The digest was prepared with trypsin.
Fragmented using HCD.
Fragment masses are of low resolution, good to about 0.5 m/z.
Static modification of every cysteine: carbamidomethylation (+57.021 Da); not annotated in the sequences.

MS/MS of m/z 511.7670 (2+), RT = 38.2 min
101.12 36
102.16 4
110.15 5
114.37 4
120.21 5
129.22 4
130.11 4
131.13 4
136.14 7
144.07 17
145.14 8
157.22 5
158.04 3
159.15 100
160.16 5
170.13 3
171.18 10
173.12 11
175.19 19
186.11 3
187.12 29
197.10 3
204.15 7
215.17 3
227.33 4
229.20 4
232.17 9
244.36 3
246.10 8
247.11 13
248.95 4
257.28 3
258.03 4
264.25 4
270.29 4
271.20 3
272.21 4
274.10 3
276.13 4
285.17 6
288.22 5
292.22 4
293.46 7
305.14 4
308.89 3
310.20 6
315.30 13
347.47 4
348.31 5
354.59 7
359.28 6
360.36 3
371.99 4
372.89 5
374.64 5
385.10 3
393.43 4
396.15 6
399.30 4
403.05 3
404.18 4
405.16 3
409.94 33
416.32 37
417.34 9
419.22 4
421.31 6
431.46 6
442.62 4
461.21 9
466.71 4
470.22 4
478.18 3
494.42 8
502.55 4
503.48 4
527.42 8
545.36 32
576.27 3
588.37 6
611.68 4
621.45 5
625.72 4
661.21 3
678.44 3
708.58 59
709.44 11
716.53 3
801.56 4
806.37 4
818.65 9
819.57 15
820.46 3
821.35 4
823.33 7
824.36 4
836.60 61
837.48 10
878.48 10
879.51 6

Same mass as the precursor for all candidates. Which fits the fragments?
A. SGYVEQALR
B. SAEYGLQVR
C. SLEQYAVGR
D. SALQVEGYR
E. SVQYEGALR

Option E.

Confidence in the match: near certain, 99%
Matched peaks: immonium Y at 136.14, y1-H2O at 157.22, a2 at 159.15, y1 at 175.19, b2 at 187.12, y2-H2O at 270.29, y2 at 288.22, b3 at 315.30, y3 at 359.28, y4-NH3 at 399.30, y7-H2O^2 at 409.94, y4 at 416.32, y4 M+1 at 417.34, b4-NH3 at 461.21, y5-H2O at 527.42, y5 at 545.36, y6 at 708.58, y6 M+1 at 709.44, y7 at 836.60, y7 M+1 at 837.48